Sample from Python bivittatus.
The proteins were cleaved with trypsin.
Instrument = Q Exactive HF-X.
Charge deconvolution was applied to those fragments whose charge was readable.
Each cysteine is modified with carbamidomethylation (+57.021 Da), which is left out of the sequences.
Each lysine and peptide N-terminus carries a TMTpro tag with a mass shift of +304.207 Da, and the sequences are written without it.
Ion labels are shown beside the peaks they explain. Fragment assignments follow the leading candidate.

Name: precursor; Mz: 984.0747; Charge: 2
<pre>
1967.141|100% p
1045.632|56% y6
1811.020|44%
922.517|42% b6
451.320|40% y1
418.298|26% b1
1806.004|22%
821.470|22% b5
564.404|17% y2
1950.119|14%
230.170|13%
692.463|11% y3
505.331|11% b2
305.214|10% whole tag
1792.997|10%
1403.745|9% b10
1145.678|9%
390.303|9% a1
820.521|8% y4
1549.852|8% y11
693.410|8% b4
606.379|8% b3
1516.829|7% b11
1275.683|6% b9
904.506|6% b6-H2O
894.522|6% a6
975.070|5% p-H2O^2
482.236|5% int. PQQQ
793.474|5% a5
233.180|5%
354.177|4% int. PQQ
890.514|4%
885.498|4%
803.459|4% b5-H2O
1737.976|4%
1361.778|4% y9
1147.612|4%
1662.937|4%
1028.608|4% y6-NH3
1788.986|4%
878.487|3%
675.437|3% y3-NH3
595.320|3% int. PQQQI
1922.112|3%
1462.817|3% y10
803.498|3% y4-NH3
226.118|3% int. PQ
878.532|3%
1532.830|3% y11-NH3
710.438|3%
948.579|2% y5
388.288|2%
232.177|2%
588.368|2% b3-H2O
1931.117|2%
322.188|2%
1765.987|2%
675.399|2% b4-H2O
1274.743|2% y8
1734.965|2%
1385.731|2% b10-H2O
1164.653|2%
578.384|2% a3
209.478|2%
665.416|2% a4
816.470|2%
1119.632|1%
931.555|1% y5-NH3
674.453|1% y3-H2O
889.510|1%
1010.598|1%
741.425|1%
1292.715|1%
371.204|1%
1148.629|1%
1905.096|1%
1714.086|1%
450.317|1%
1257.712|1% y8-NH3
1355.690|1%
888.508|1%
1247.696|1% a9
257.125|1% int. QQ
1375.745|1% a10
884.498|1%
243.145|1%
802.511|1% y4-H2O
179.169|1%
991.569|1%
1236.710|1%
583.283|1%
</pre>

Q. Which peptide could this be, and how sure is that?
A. LSTSQTPQQQIK, confident